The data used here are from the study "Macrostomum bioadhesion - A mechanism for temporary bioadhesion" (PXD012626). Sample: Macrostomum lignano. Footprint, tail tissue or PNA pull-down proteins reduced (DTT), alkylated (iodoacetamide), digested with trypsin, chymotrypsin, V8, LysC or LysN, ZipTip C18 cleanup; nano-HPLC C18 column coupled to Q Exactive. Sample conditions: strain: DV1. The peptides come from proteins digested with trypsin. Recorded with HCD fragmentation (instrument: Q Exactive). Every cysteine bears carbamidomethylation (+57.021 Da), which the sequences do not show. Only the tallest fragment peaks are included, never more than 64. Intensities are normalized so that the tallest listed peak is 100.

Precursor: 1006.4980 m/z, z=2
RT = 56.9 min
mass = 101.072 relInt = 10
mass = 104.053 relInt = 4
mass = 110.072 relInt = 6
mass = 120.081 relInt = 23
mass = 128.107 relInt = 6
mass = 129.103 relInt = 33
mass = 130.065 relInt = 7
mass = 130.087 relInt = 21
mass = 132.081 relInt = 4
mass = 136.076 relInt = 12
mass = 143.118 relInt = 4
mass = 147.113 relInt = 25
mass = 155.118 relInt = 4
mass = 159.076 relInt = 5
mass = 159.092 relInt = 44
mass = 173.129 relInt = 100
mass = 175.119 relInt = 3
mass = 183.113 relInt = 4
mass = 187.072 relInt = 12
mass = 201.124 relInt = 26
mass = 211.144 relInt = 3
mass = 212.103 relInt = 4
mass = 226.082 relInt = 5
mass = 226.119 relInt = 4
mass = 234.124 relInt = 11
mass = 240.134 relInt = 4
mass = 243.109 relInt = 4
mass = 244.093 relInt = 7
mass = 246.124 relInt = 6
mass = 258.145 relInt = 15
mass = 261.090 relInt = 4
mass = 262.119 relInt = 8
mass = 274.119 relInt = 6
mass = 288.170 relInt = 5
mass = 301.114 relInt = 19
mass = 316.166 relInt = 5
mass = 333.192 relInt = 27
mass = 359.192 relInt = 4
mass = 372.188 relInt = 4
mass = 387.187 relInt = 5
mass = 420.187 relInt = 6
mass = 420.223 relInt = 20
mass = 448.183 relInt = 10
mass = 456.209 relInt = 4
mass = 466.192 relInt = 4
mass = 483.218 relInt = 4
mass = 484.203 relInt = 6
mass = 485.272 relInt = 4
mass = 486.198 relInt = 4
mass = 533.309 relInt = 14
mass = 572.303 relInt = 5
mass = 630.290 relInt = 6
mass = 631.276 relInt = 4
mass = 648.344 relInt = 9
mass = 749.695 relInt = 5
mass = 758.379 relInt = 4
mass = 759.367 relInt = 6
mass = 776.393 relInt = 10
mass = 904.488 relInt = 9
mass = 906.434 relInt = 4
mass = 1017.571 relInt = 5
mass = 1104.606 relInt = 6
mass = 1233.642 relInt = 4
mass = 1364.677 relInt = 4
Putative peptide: TVGENFMESLKQDLSWK
Estimated confidence: 99%
Also possible: -
Calculated monoisotopic mass: 2010.9721 Da | Precursor error: +4.7 ppm | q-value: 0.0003 | Observed mass: 2010.981 Da
Peak assignments: 101.072 is immonium Q; 104.053 is immonium M; 120.081 is immonium F; 129.103 is y1-H2O; 130.087 is y1-NH3; 147.113 is y1; 159.076 is internal GE-CO; 159.092 is immonium W; 173.129 is a2; 183.113 is b2-H2O; 187.072 is internal GE; 201.124 is b2; 226.082 is internal EN-H2O; 234.124 is internal NF-CO; 240.134 is b3-H2O; 244.093 is internal EN; 246.124 is internal SW-CO; 258.145 is b3; 261.090 is internal ME; 262.119 is internal NF; 274.119 is internal SW; 301.114 is internal GEN; 316.166 is y2-NH3; 333.192 is y2; 359.192 is a4; 372.188 is internal KQD; 387.187 is b4; 420.223 is y3; 448.183 is internal GENF; 483.218 is b5-H2O; 484.203 is b5-NH3; 485.272 is internal LKQD; 533.309 is y4; 630.290 is b6-H2O; 631.276 is b6-NH3; 648.344 is y5; 758.379 is y6-H2O; 759.367 is y6-NH3; 776.393 is y6; 904.488 is y7; 906.434 is y15++; 1017.571 is y8; 1104.606 is y9; 1233.642 is y10